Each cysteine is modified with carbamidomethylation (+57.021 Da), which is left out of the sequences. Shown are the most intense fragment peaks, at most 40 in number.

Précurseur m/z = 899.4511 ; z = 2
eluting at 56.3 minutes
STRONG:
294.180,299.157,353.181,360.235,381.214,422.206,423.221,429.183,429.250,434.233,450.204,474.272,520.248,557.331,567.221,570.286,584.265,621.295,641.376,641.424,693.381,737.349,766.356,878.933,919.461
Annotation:
y2: 294.180
y3: 381.214
y5: 641.376
b7: 766.356
y7: 919.461
Top candidate: AQEVSNHIYDFISKF, 0.90
Modifications: none; Chemical formula: C83H120N20O25; From protein: soluble epoxide hydrolase (A0A287SUL6); Position in protein: 326-340; Observed mass: 1796.888 Da; Stretches of unproven order: A1-H7, Y9-D10, F11-I12, K14-F15

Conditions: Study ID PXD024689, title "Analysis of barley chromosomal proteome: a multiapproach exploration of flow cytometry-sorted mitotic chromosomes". Origin (species): Hordeum vulgare. The sample: strain: Morex. Proteolysis: trypsin. Recorded on maXis.